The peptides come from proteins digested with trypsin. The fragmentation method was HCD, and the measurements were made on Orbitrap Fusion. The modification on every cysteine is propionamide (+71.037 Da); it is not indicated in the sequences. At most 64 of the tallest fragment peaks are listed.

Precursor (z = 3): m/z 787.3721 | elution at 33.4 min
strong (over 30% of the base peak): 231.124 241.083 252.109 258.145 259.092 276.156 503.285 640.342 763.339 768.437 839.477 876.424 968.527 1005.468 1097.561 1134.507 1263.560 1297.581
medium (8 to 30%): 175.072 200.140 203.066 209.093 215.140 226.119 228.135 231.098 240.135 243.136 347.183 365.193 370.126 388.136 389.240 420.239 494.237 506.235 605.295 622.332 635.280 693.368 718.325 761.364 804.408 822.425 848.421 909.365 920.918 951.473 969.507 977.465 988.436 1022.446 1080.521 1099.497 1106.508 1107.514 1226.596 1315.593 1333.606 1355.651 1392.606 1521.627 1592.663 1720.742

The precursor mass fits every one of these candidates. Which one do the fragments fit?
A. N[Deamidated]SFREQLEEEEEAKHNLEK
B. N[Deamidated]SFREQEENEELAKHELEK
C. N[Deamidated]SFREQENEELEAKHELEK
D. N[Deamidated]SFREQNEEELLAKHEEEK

Chosen: A (N[Deamidated]SFREQLEEEEEAKHNLEK). Counting the matched b and y ions gives 24 for A, 7 for B, 7 for C and 6 for D.

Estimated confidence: near certain
Fragment matches:
a2: 175.072
AK internal: 200.140
b2: 203.066
NL internal: 228.135
EE-CO internal: 231.098
EE-H2O internal: 241.083
y4-H2O^2+: 243.136
HN internal: 252.109
y2-H2O: 258.145
EE internal: 259.092
y2: 276.156
HNL internal: 365.193
EEE-H2O internal: 370.126
EEE internal: 388.136
y3: 389.240
y7^2+: 420.239
b8-H2O^2+: 494.237
y4: 503.285
b4: 506.235
y10-NH3^2+: 605.295
y5-H2O: 622.332
b5: 635.280
y5: 640.342
b6: 763.339
y6: 768.437
y7: 839.477
b7: 876.424
b15-NH3^2+: 920.918
y8-NH3: 951.473
y8: 968.527
a8: 977.465
b8-NH3: 988.436
b8: 1005.468
y9-NH3: 1080.521
y9: 1097.561
a9: 1106.508
b18^2+: 1107.514
b9: 1134.507
y10: 1226.596
b10: 1263.560
y11: 1355.651
b11: 1392.606
b12: 1521.627
b13: 1592.663
b14: 1720.742